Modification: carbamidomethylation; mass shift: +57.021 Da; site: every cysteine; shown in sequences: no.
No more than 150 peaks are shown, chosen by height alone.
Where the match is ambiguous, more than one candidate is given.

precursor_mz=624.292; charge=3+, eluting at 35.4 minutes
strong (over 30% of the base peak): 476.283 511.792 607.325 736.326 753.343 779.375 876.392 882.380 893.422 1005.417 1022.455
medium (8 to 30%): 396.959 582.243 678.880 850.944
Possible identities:
1. TSEFEAAIENGDMTSLR: 0.90
Modifications: none
Molecular formula: C77H123N21O31S
Calculated monoisotopic mass: 1869.8415 Da
Intensity explained: 69%
Bonds covered: 6 of 16
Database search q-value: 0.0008
Measured neutral mass: 1869.854 Da
Peak annotations:
- y(4), 476.283
- y(5), 607.325
- y(7), 779.375
- y(8), 893.422
- y(9), 1022.455
- b(7), 736.326
- y(8)-NH3, 876.392
- y(9)-NH3, 1005.417

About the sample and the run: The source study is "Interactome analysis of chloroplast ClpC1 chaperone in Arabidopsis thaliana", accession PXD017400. Source species: Arabidopsis thaliana. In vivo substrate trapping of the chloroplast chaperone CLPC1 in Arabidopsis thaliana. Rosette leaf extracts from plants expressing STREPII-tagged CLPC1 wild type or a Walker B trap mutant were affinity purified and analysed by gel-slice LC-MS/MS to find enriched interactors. The protease used was trypsin. What were the spectra measured on? Q Exactive.